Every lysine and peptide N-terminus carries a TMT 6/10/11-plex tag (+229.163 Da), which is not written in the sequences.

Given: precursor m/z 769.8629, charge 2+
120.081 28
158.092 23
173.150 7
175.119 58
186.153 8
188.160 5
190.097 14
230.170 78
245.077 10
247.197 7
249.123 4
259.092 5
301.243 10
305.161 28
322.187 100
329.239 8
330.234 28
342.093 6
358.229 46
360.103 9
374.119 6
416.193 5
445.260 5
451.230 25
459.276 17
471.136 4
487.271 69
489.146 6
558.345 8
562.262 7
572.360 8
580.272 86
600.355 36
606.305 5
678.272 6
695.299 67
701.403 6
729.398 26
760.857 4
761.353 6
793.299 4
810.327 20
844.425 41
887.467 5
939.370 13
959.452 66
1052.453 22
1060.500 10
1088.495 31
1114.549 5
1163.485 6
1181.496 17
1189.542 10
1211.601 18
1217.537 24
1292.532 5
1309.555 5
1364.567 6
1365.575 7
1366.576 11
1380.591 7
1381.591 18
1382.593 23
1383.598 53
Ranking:
- QEIEDDEEFR, secure, 99%
Formula: C62[13C]4H100N15[15N]O26; Intensity explained: 81%; Bonds covered: 9 of 9; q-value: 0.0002; Species: Drosophila melanogaster; Precursor neutral mass: 1537.711 Da; Residues the ladder does not order: none
Matched peaks: 322.187 [y2], 580.272 [y4], 230.170 [cleaved tag], 487.271 [b2], 695.299 [y5], 959.452 [b6], 175.119 [y1], 358.229 [b1], 844.425 [b5], 600.355 [b3], 1088.495 [b7], 120.081 [F immonium], 305.161 [y2-17], 330.234 [a1], 729.398 [b4], 451.230 [y3], 1217.537 [b8], 158.092 [y1-17], 1052.453 [y8], 810.327 [y6], 459.276 [a2], 1181.496 [y9], 939.370 [y7], 1060.500 [a7], 245.077 [internal ED], 1189.542 [a8], 360.103 [internal EDD], 572.360 [a3], 562.262 [y4-18], 761.353 [parent-17^2+], 342.093 [internal EDD-18], 374.119 [internal DEE], 489.146 [internal EDDE], 1163.485 [y9-18], 678.272 [y5-17], 701.403 [a4], 259.092 [internal EE], 793.299 [y6-17], 760.857 [parent-18^2+]

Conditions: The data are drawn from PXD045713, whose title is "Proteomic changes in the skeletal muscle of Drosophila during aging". The analysed material came from Drosophila melanogaster. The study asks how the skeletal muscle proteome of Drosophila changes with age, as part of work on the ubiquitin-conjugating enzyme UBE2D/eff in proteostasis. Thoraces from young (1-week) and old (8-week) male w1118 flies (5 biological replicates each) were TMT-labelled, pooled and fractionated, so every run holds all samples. Recorded for this sample: run type: fraction series; strain: w1118; material: thorax (skeletal muscle), male; mixed conditions: age 1 week and 8 weeks; fraction: 8. Digestion: trypsin. Mass spectrometer: Orbitrap Fusion. Fragmentation method: HCD.